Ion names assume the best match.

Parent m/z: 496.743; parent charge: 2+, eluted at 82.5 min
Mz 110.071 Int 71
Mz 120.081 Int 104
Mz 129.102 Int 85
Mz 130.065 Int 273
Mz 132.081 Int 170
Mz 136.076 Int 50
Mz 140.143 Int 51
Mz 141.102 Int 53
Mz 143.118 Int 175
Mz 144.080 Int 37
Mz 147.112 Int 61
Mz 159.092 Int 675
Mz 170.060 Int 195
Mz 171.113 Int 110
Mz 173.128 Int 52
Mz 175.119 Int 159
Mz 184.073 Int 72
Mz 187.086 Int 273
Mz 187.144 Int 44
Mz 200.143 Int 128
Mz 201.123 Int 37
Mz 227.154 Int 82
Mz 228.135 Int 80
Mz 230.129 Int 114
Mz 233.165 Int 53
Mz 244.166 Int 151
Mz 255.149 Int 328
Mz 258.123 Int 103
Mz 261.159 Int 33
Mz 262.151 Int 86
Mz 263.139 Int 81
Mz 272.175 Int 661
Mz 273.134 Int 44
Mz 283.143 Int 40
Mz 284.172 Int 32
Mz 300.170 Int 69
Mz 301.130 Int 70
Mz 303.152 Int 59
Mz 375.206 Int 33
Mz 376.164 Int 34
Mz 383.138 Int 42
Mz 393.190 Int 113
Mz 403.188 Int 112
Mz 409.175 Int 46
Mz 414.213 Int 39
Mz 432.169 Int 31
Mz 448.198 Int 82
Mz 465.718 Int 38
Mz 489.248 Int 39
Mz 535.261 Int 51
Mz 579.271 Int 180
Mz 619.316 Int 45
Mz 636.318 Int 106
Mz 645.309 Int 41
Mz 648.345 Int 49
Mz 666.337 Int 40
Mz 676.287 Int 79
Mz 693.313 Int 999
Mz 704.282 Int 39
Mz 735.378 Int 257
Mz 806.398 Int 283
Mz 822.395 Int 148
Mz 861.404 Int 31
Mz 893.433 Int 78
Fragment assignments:
| m/z | ion |
|---|---|
| 175.12 | y1 |
| 262.15 | y2 |
| 393.19 | y3 |
| 579.27 | y4 |
| 693.31 | y5 |
| 806.40 | y6 |
| 300.17 | b2 |
| 414.21 | b3 |
| 376.16 | y3-NH3 |
| 676.29 | y5-NH3 |
| 272.18 | a2 |
| 228.14 | int IN |
| 273.13 | int NW-CO |
| 301.13 | int NW |
| 432.17 | int NWM |
| 159.09 | imm. W |
ID: WINWMSR
Confidence: 0.99
Molecular formula: C46H65N13O10S
Matched intensity: 45%
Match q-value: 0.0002
From protein: dolichyl-P-Glc:Man9GlcNAc2-PP-dolichol alpha-1,3-glucosyltransferase (A0A0F7SGK7)
Order taken from the database: none

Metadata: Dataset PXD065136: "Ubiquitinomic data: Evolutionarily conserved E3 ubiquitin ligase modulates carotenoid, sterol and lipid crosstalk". Sampled organism(s): Phaffia rhodozyma. Sample details: strain: CBS 6938; genotype: wild type; material: cells; time: 12 h culture; extract: K-ε-GG ubiquitin remnant peptide enrichment. Enzyme: trypsin. Instrument: Q Exactive HF-X, HCD.